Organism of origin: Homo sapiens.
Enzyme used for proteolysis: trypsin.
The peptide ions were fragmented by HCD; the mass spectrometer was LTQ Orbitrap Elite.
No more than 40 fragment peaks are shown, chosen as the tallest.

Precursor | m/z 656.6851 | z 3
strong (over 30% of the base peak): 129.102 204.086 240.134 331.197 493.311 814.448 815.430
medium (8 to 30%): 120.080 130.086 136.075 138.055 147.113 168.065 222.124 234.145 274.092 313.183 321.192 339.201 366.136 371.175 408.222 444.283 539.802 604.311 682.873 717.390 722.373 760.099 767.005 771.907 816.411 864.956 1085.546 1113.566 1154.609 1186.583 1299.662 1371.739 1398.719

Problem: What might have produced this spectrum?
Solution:
1) (pyro)-QKVSVNERVMPIC(cam)LPSK: firm

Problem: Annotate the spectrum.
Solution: 129.102 = y1-H2O, 130.086 = y1-NH3, 147.113 = y1, 222.124 = b2-H2O, 234.145 = y2, 240.134 = b2, 313.183 = y3-H2O, 321.192 = b3-H2O, 331.197 = y3, 339.201 = b3, 371.175 = int. PIC(cam), 408.222 = b4-H2O, 444.283 = y4, 604.311 = y5, 682.873 = b12++, 717.390 = y6, 722.373 = y12++, 771.907 = y13++, 814.448 = y7, 815.430 = y14++, 864.956 = y15++, 1154.609 = b10

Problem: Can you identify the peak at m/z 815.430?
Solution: The ion at m/z 815.430 is y14++, corresponding to the last 14 residues (SVNERVMPICLPSK), charge 2+.

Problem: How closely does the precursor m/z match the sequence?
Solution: Computed m/z 656.6850, giving +0.1 ppm error.

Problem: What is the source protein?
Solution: Haptoglobin (HP, P00738), residues 254 to 270.

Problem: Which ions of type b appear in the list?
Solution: b2, b3, b10 and b12.